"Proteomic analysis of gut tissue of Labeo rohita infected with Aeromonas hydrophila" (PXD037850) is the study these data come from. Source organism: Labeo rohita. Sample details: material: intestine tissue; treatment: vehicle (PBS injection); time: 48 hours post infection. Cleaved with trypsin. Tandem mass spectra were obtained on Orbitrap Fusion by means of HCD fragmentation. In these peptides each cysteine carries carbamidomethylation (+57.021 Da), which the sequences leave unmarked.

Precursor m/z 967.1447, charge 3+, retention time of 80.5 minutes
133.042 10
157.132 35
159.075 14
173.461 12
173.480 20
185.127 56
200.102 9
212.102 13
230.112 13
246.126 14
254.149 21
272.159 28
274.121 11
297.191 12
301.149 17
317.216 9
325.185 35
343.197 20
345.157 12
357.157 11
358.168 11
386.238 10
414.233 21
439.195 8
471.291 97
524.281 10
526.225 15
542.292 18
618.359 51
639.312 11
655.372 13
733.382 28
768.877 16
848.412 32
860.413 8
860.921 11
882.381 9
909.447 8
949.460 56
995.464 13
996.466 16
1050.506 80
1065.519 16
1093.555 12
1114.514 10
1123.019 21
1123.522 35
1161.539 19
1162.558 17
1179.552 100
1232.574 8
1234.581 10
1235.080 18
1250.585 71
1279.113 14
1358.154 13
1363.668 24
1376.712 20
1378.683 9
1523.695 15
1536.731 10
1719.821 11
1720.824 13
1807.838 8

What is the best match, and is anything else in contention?
* LASAAQLN[+0.9840]SHVSPVCLAETTDDFPGGLK (prob. 95%)

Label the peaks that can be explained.
y11 at 1179.552; y5 at 471.291; y10 at 1050.506; y12 at 1250.585; y9 at 949.460; b2 at 185.127; y6 at 618.359; y21^2 13C at 1123.522; a2 at 157.132; b4-18 at 325.185; y8 at 848.412; y7 at 733.382; b3 at 272.159; y13 at 1363.668; b5 at 414.233; y21^2 at 1123.019; b3-18 at 254.149; b4 at 343.197; b14 at 1376.712; y11-18 at 1161.539; y23-17^2 at 1235.080; b6 at 542.292; ASAA internal at 301.149; b15^2 at 768.877; y20^2 at 1065.519; y14 at 1523.695; AS internal at 159.075; CL-28 internal at 246.126; y24^2 at 1279.113; PGG internal at 212.102; ASA internal at 230.112; b7 at 655.372; y16 13C at 1720.824; y26^2 at 1358.154; CLA internal at 345.157; b11 at 1093.555; PVC internal at 357.157; SAAQ internal at 358.168; CL internal at 274.121; y16^2 13C at 860.921; y16 at 1719.821; b6-18 at 524.281; b15 at 1536.731; y23-18^2 at 1234.581; y21-17^2 at 1114.514; a5 at 386.238; immonium C(cam) at 133.042; AQ internal at 200.102; y3 at 317.216; y12-18 at 1232.574; N[+0.9840]SHV internal at 439.195; y16^2 at 860.413

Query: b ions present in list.
b2, b3, b4, b5, b6, b7, b11, b14 and b15.

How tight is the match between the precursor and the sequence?
Error in ppm: +1.8 (calculated m/z 967.1429).

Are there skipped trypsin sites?
No missed sites.